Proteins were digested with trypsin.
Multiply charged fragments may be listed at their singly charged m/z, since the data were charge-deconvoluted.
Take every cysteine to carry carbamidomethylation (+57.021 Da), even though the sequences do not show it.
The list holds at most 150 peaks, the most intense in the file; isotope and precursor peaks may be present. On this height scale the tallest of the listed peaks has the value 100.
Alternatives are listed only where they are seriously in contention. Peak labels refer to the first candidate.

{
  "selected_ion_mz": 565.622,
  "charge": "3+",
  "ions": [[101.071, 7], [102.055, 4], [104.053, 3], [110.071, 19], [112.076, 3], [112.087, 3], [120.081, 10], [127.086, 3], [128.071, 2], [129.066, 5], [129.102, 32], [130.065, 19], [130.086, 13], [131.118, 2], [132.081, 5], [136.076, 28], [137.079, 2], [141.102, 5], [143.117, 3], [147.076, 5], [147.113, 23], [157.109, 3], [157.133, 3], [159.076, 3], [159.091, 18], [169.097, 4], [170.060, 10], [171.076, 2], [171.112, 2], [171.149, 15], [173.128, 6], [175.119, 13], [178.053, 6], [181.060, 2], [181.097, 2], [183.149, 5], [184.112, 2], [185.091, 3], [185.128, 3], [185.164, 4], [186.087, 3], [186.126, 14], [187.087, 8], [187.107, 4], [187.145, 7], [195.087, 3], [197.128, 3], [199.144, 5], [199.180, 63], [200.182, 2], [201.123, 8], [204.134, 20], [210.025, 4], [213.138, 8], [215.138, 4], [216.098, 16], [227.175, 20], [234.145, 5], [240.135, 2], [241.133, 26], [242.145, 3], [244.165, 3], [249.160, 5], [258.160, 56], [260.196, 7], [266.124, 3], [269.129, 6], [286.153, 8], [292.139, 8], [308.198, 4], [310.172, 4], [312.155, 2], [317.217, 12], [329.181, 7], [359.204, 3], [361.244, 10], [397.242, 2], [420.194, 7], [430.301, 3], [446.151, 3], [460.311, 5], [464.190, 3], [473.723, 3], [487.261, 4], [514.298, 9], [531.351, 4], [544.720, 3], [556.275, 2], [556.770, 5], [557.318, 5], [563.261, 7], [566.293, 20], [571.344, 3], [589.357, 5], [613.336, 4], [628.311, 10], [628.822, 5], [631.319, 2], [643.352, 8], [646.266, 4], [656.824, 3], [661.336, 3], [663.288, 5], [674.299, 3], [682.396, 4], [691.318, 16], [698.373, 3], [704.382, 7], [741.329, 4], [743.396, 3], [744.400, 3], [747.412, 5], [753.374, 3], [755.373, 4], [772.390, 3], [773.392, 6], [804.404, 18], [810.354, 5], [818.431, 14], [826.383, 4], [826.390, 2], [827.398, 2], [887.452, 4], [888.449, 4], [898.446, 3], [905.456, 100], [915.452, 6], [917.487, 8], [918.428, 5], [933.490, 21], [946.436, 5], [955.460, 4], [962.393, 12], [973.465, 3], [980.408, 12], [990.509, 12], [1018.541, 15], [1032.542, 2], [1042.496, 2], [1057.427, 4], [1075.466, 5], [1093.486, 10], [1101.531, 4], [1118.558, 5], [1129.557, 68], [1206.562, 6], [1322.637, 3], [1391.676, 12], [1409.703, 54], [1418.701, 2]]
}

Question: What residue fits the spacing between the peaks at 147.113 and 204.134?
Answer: That is a gap of 57.021, so it matches glycine (G) (residue mass 57.021).

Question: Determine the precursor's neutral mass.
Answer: 1693.844 Da, which is the difference m/z − 1.00728 multiplied by 3.

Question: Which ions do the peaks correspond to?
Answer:
ion	m/z
imm Q	101.071
imm E	102.055
imm H	110.071
y1-H2O	129.102
y1-NH3	130.086
y1	147.113
imm W	159.091
y2-NH3	187.107
y2	204.134
a2	258.160
b2	286.153
internal PGH	292.139
y3	317.217
y4	430.301
y5	531.351
y12++	628.311
y6-NH3	643.352
y13++	656.824
y7	747.412
y9	933.490
y10-NH3	973.465
y10	990.509
y11-NH3	1101.531
y11	1118.558
y14-H2O	1391.676
y14	1409.703

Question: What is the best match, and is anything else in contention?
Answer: WVPGHQGGESETLIGK
Reliability: 0.99

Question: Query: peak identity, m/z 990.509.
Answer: The identity of the m/z 990.509 peak is y10: the last 10 residues (GGESETLIGK), charge 1+.

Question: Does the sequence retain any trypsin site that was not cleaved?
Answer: Missed cleavages: none.